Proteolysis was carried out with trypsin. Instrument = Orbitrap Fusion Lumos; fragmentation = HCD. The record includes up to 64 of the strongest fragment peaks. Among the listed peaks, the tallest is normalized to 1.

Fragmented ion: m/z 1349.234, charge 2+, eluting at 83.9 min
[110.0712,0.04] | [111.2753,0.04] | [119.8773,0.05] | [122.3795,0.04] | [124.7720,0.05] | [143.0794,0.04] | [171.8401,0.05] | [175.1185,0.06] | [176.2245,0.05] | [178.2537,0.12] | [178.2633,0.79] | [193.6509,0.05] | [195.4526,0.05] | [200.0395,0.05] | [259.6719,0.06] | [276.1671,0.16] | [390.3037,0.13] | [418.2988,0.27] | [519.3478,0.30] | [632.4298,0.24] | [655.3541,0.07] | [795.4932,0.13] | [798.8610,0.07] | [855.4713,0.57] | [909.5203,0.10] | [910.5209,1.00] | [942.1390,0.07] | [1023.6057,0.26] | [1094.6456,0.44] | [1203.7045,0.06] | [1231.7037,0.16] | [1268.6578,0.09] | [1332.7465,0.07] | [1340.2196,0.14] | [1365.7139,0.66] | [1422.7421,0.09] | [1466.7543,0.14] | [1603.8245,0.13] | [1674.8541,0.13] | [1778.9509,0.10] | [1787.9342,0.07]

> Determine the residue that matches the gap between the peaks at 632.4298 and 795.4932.
Taking the difference yields 163.0634, in agreement with tyrosine (Y), residue mass 163.0633.

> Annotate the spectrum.
y1 (175.1185) | y2 (276.1671) | y5 (655.3541) | y7 (855.4713) | y12 (1268.6578) | y13 (1365.7139) | y14 (1466.7543) | y15 (1603.8245) | y16 (1674.8541) | y17 (1787.9342) | b1 (418.2988) | b2 (519.3478) | b3 (632.4298) | b4 (795.4932) | b5 (910.5209) | b6 (1023.6057) | b7 (1094.6456) | b8 (1231.7037) | b9 (1332.7465) | a1 (390.3037) | a8 (1203.7045) | precursor-H2O^2 (1340.2196) | immonium H (110.0712)

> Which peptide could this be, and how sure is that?
(tmtpro)-LTLYDIAHTPGVAADLSHIETR
Assignment confidence: 99%

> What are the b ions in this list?
b1, b2, b3, b4, b5, b6, b7, b8 and b9.